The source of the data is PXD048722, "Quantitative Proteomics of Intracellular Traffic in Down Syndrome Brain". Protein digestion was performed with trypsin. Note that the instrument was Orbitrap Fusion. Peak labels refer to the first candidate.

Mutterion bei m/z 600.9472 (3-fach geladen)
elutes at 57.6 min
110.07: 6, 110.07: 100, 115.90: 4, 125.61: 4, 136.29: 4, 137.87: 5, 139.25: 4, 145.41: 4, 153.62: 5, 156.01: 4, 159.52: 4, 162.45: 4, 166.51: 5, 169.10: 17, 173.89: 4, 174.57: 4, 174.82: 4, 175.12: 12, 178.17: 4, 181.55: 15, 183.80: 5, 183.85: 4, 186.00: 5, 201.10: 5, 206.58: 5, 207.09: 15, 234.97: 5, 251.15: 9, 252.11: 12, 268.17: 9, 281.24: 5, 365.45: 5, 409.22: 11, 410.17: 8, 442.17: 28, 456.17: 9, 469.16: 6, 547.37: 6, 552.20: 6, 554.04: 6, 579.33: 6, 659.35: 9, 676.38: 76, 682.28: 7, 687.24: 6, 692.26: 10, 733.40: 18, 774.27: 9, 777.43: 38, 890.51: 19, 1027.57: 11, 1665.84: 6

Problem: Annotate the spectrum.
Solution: 175.12: y1 +R | 409.22: y3 +YA | 579.33: y5 +AV | 676.38: y6 +P | 777.43: y7 +T | 890.51: y8 +L | 1027.57: y9 +H | 252.11: b2 +HN | 469.16: b4 +NC | 687.24: b6 +M(ox)A | 774.27: b7 +S | 456.17: b8++ +H | 659.35: y6-NH3 | 552.20: b5-CH4SO | 169.10: int(PA) | 251.15: int(HL) | 268.17: int(PAV) | 110.07: immonium H

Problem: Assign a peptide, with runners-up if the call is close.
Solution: HNNCM(ox)ASHLTPAVYAR - 0.99

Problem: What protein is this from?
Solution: Creatine kinase U-type, mitochondrial (Ckmt1, P30275), residues 60 to 75.

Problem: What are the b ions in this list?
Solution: b2, b4, b6, b7 and b8.

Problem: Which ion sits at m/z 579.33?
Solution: The signal at m/z 579.33 is annotated y5: the last 5 residues (AVYAR), charge 1+.

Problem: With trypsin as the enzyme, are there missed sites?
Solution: No.